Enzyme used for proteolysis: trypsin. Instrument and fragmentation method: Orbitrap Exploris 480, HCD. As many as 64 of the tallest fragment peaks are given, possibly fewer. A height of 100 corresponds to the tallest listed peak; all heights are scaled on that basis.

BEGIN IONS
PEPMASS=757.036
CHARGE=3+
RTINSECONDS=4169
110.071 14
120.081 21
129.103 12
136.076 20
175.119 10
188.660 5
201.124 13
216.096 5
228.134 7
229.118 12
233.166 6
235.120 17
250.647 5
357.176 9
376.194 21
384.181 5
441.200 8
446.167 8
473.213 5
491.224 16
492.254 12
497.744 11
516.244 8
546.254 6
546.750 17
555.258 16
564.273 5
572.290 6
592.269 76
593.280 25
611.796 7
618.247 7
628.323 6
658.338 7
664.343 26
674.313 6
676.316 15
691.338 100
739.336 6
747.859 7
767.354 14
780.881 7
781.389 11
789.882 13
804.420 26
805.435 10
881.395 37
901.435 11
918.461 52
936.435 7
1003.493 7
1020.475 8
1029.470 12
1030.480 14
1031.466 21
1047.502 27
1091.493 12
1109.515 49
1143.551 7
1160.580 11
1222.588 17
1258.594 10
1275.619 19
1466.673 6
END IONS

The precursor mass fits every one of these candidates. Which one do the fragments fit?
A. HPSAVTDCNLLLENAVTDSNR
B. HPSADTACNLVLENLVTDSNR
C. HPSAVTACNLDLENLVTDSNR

C
Per candidate, the matched b and y ions number 9 for A, 16 for B and 24 for C.

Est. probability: 0.99
Annotation: 175.119 = y1 | 376.194 = y3 | 491.224 = y4 | 592.269 = y5 | 691.338 = y6 | 804.420 = y7 | 918.461 = y8 | 1047.502 = y9 | 1160.580 = y10 | 1275.619 = y11 | 235.120 = b2 | 492.254 = b5 | 664.343 = b7 | 767.354 = b8 | 384.181 = b8(2+) | 881.395 = b9 | 441.200 = b9(2+) | 497.744 = b10(2+) | 1109.515 = b11 | 555.258 = b11(2+) | 1222.588 = b12 | 611.796 = b12(2+) | 676.316 = b13(2+) | 789.882 = b15(2+) | 473.213 = y4-H2O | 674.313 = y6-NH3 | 901.435 = y8-NH3 | 1030.480 = y9-NH3 | 1143.551 = y10-NH3 | 572.290 = y10-NH3(2+) | 1258.594 = y11-NH3 | 1091.493 = b11-H2O | 546.254 = b11-H2O(2+) | 546.750 = b11-NH3(2+) | 780.881 = b15-H2O(2+) | 201.124 = internal VT | 228.134 = internal NL | 229.118 = internal LD | 357.176 = internal LEN | 446.167 = internal CNLD | 110.071 = Imm-H | 781.389 = b15-H2O(2+) 13C